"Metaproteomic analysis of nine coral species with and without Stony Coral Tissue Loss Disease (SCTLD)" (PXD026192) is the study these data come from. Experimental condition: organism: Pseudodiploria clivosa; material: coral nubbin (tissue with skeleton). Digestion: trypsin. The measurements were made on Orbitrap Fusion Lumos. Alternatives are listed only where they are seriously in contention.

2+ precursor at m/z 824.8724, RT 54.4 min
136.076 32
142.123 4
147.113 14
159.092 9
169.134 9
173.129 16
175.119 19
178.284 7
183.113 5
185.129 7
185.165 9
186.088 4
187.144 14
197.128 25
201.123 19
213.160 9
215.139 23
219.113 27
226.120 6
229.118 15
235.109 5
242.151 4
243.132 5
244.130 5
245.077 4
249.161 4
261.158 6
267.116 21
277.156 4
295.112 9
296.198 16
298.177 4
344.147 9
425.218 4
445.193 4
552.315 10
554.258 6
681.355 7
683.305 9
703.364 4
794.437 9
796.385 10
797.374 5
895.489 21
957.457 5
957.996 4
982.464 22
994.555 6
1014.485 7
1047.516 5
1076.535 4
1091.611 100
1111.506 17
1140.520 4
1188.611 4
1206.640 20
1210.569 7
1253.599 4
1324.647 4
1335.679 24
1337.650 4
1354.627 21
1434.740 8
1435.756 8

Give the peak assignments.
136.076 immonium Y, 982.464 y7, 1354.627 y11, 267.116 a2, 175.119 y1, 1111.506 y8, 796.385 y6, 159.092 immonium W, 683.305 y5, 295.112 b2, 1210.569 y9, 554.258 y4, 226.120 internal-GSV-H2O, 244.130 internal-GSV, 425.218 y3

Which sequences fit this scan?
YMGSVEWLEEYSR (0.99)

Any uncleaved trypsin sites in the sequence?
It has none.

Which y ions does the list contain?
y1, y3, y4, y5, y6, y7, y8, y9 and y11.